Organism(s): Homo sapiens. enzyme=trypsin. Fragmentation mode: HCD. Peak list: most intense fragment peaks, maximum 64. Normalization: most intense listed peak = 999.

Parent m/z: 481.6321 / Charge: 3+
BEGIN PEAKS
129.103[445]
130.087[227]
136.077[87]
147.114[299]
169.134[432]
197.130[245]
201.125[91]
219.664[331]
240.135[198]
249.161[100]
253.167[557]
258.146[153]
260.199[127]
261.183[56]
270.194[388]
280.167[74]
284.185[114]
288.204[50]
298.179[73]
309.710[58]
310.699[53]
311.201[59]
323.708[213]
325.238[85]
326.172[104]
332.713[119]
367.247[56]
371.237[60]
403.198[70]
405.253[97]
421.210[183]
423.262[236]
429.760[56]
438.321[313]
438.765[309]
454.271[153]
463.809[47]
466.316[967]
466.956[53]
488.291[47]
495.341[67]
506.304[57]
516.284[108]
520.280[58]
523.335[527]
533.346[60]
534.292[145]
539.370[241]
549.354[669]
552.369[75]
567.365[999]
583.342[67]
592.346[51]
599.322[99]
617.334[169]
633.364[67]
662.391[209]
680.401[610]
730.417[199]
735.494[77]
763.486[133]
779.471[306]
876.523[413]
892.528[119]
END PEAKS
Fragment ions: 147.114 (y1 +K), 260.199 (y2 +I), 423.262 (y3 +Y), 680.401 (y5 +EK), 779.471 (y6 +V), 876.523 (y7 +P), 438.765 (y7++), 270.194 (b2 +IR), 367.247 (b3 +P), 466.316 (b4 +V), 567.365 (b5 +T), 284.185 (b5++), 332.713 (b6++ +P), 763.486 (b7 +V), 892.528 (b8 +E), 592.346 (b10++ +KY), 129.103 (y1-H2O), 130.087 (y1-NH3), 405.253 (y3-H2O), 533.346 (y4-H2O), 662.391 (y5-H2O), 429.760 (y7-H2O++), 253.167 (b2-NH3), 549.354 (b5-H2O), 323.708 (b6-H2O++), 583.342 (b10-H2O++), 438.321 (a4), 539.370 (a5), 735.494 (a7), 169.134 (internal PV-CO), 197.130 (internal PV), 201.125 (internal VT), 240.135 (internal EK-H2O), 258.146 (internal EK), 280.167 (internal PVT-H2O), 298.179 (internal PVT), 326.172 (internal PVE), 403.198 (internal EKY-H2O), 421.210 (internal EKY), 454.271 (internal PVEK), 520.280 (internal VEKY), 534.292 (internal EKYI), 617.334 (internal PVEKY), 730.417 (internal PVEKYI), 136.077 (imm. Y)
Plausible peptides:
1. IRPVTPVEKYIK, very high
Calculated mass: 1441.8657 Da
Error: +6.1 ppm
Bond coverage: 10 of 11
Observed mass: 1441.874 Da
Residues whose order the peaks leave open: I1-R2